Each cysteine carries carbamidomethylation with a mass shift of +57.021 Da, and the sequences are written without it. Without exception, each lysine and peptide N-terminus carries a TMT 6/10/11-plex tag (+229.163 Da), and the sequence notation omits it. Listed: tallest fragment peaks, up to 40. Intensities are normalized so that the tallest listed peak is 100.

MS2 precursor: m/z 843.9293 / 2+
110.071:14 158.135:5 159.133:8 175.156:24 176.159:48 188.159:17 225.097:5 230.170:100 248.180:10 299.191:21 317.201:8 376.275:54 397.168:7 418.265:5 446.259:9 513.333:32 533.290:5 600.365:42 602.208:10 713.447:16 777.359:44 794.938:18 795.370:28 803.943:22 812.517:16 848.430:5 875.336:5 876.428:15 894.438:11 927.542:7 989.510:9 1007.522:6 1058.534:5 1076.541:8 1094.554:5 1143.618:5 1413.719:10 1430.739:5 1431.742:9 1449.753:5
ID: S[Phospho]FSEDVISHK
Posterior probability: 98%
Elemental formula: C66[13C]8H118N15[15N]2O25P
Theoretical neutral mass: 1685.8431 Da
Mass error: +0.5 ppm
Matched intensity: 61%
Bond coverage: 8 of 9
Measured neutral mass: 1685.844 Da
Annotation: 230.170 (whole tag) | 376.275 (y1) | 777.359 (b5-98) | 600.365 (y3) | 513.333 (y2) | 794.938 (p-98^2) | 812.517 (y5) | 713.447 (y4) | 876.428 (b6-98) | 110.071 (imm(H)) | 989.510 (b7-98) | 446.259 (b2-98) | 1076.541 (b8-98) | 397.168 (b1) | 927.542 (y6) | 875.336 (b5) | 533.290 (b3-98) | 225.097 (internal SH) | 1143.618 (y8)

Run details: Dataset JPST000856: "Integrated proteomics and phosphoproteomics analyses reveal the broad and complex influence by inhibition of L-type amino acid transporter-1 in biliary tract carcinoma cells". This sample is of Homo sapiens origin. Recorded for this sample: strain: KKU-100; material: biliary tract cancer cells; extract: IMAC phosphopeptide enrichment. Digestion protease: trypsin. Data acquired on Q Exactive.